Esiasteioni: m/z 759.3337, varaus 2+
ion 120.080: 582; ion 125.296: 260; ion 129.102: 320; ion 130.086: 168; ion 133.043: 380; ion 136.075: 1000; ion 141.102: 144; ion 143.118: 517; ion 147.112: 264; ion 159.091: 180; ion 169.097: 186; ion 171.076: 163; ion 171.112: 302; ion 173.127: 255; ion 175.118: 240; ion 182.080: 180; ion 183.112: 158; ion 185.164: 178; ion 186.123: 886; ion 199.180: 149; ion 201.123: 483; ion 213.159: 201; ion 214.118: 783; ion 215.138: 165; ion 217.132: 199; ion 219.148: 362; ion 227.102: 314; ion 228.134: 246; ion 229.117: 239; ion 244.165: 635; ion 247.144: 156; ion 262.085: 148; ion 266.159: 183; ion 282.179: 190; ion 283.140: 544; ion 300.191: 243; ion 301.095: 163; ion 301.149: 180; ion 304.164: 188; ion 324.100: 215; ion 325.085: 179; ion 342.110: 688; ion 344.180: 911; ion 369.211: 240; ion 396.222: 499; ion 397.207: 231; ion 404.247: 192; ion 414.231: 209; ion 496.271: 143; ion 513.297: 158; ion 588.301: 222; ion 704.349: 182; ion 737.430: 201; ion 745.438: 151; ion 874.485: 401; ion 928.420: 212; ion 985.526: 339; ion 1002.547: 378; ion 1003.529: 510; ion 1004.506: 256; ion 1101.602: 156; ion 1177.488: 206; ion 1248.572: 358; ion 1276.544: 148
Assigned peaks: y1 +Y (182.08), y2 +C[Carbamidomethyl] (342.11), b2 +NV (214.12), b3 +S (301.15), b4 +L (414.23), b5 +V (513.30), y2-18 (324.10), b3-18 (283.14), b4-18 (396.22), b4-17 (397.21), b5-17 (496.27), a2 (186.12), internal VSL-18 (282.18), internal VSL (300.19), Imm-C(cam) (133.04), Imm-Y (136.08)
Candidate peptides:
  NVSLVMSDTAGTC[Carbamidomethyl]Y [highly likely]
PTMs: carbamidomethylation on C13
Error: -0.6 ppm
Source protein: Immunoglobulin mu heavy chain (P0DOX6)
Location: 563-576
Protein's organism: Homo sapiens
Measured neutral mass: 1516.653 Da
Order taken from the database: N1-V2, M6-T12

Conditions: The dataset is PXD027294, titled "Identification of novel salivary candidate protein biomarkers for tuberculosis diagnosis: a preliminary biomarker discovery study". The sample was obtained from Homo sapiens. Recorded for this sample: material: saliva. The peptides result from digestion with trypsin. Measured on Q Exactive (HCD).